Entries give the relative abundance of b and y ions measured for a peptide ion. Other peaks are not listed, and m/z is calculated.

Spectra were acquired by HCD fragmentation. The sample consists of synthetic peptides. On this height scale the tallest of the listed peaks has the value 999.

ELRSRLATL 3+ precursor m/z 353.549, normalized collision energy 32
132.102 999 y1
233.150 105 y2
243.134 53 b2
321.688 799 b5^2+
378.230 398 b6^2+
413.748 390 b7^2+
464.272 231 b8^2+

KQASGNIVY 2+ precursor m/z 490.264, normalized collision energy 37
182.081 881 y1
257.161 47 b2
281.150 181 y2
293.651 21 b6^2+
328.198 87 b3
415.230 75 b4
472.251 98 b5
586.294 999 b6
699.378 707 b7
798.447 59 b8

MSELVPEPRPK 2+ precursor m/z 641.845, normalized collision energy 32
147.113 56 y1
219.080 59 b2
244.166 61 y2
348.122 241 b3
362.211 43 y6^2+
411.745 7 y7^2+
461.206 202 b4
497.319 248 y4
560.275 46 b5
626.362 13 y5
657.328 8 b6
723.415 999 y6
822.483 135 y7
935.567 48 y8
1039.524 27 b9
1064.610 27 y9
1151.642 16 y10

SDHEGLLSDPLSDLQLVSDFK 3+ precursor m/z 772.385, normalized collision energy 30
147.113 146 y1
294.181 151 y2
409.208 999 y3
477.712 115 b9^2+
496.240 163 y4
526.238 58 b10^2+
595.309 243 y5
639.273 153 b6
681.369 164 y12^2+
683.810 110 b13^2+
708.393 209 y6
740.352 101 b14^2+
752.357 136 b7
836.451 195 y7
839.389 87 b8
910.457 65 b17^2+
954.416 476 b9
1064.562 87 y9
1151.594 333 y10

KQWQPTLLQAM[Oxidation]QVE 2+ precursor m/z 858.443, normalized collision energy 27
148.060 226 y1
247.129 281 y2
257.161 99 b2
375.187 356 y3
498.287 110 b8^2+
522.223 249 y4
562.317 128 b9^2+
571.299 999 b4
593.260 161 y5
597.835 607 b10^2+
668.352 40 b5
671.353 514 b11^2+
721.319 168 y6
735.382 595 b12^2+
769.399 188 b6
784.916 623 b13^2+
834.403 168 y7
882.483 615 b7
947.487 42 y8
995.567 719 b8
1123.626 554 b9
1145.587 393 y10
1194.663 399 b10
1341.698 263 b11
1469.757 47 b12

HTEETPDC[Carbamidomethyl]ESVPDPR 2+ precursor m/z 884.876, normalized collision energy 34
175.119 130 y1
239.114 111 b2
272.172 999 y2
368.156 12 b3
484.251 6 y4
497.199 27 b4
598.247 30 b5
670.352 7 y6
810.326 17 b7
959.425 22 y8
1099.400 5 b9
1171.505 36 y10
1186.432 5 b10
1272.552 7 y11
1285.500 5 b11
1401.595 5 y12
1497.580 27 b13
1530.638 11 y13
1631.685 5 y14

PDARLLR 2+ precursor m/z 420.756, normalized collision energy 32
175.119 170 y1
213.087 64 b2
314.716 999 y5^2+
372.230 39 y6^2+
401.287 44 y3
666.393 14 b6

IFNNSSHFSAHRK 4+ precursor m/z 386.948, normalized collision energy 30
147.113 685 y1
303.214 187 y2
373.209 364 y6^2+
441.738 791 y7^2+
485.254 394 y8^2+
489.246 172 b4
511.310 490 y4
528.770 648 y9^2+
585.792 959 y10^2+
598.342 963 y5
642.813 999 y11^2+
745.410 986 y6
882.469 351 y7
969.501 172 y8

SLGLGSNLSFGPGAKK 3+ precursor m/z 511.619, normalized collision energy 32
147.113 273 y1
201.123 533 b2
258.145 238 b3
275.208 92 y2
371.229 40 b4
500.319 127 y5
509.788 37 y10^2+
553.304 116 y11^2+
557.341 297 y6
581.814 468 y12^2+
629.325 54 b7
638.356 155 y13^2+
666.867 999 y14^2+
704.409 162 y7
791.441 379 y8
904.525 75 y9
1018.568 62 y10
1162.621 71 y12

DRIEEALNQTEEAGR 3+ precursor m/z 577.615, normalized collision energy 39
175.119 244 y1
232.140 191 y2
257.635 9 b4^2+
272.135 102 b2
303.178 458 y3
322.156 17 b5^2+
357.674 11 b6^2+
385.219 53 b3
414.217 121 b7^2+
432.220 475 y4
514.262 245 b4
535.267 11 b9^2+
561.263 548 y5
643.305 819 b5
662.310 595 y6
714.342 999 b6
790.369 140 y7
827.426 326 b7
904.412 140 y8
941.469 152 b8
1017.496 7 y9
1069.527 30 b9